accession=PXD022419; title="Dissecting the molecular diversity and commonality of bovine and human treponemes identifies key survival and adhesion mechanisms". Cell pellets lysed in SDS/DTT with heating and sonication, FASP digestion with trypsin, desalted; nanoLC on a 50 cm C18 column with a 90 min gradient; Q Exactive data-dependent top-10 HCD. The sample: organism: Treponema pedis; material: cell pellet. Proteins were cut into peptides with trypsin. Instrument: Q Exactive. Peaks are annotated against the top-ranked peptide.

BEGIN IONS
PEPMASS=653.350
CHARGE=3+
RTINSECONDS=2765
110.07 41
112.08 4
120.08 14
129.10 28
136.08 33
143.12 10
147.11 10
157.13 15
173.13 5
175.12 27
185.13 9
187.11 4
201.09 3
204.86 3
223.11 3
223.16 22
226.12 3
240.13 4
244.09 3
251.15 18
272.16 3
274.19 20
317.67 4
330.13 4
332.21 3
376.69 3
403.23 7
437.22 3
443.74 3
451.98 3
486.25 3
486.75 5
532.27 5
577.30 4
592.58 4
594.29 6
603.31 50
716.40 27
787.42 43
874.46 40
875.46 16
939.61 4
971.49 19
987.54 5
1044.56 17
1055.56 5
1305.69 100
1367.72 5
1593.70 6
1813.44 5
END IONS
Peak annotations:
175.12 → y1 +R
274.19 → y2 +V
403.23 → y3 +E
532.27 → y4 +E
603.31 → y5 +A
716.40 → y6 +I
787.42 → y7 +A
874.46 → y8 +S
987.54 → y9 +I
1044.56 → y10 +G
971.49 → b9
486.25 → b9++
317.67 → b6-H2O++
577.30 → b11-H2O++
157.13 → int AI-CO
185.13 → int AI
201.09 → int AE
272.16 → int ISA
110.07 → imm(H)
136.08 → imm(Y)
Match: KIEGHSYVGISAIAEEVR - 99%
Formula: C86H140N24O28
Share of listed intensity explained: 55%
Bond coverage: 10 of 17
Source protein: Pyruvate, phosphate dikinase (TPE_0041, S6A7R4)
Position in protein: 715-732
Neutral mass: 1957.028 Da
Order not shown by the fragments: K1-V8